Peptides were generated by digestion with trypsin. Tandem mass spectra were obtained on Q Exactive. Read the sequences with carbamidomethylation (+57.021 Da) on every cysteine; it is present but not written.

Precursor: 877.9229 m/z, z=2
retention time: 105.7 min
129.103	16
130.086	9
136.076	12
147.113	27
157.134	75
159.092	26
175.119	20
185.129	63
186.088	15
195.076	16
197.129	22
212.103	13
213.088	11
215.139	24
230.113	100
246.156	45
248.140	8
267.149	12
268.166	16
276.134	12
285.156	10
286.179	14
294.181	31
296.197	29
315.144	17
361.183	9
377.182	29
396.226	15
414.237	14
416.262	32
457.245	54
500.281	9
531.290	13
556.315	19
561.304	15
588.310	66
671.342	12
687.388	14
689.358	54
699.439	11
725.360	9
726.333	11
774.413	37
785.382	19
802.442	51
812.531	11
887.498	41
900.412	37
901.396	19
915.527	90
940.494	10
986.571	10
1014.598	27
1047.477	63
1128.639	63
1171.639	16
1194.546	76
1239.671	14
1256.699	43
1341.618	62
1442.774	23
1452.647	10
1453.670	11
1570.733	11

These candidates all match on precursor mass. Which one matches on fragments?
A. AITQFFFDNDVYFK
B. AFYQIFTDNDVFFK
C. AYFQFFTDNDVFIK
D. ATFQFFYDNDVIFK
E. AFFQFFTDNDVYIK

Choice A, AITQFFFDNDVYFK. The counts of b and y ions that match are 15 for A, 2 for B, 1 for C, 2 for D and 1 for E.

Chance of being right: 99%
Assignments: 129.103 y1-H2O+ | 130.086 y1-NH3+ | 136.076 immonium Y | 147.113 y1+ | 157.134 a2+ | 185.129 b2+ | 268.166 b3-H2O+ | 286.179 b3+ | 294.181 y2+ | 377.182 int. TQF | 396.226 b4-H2O+ | 414.237 b4+ | 457.245 y3+ | 556.315 y4+ | 561.304 b5+ | 671.342 y5+ | 726.333 y11-H2O++ | 785.382 y6+ | 900.412 y7+ | 1047.477 y8+ | 1194.546 y9+ | 1341.618 y10+ | 1452.647 y11-NH3+ | 1570.733 y12+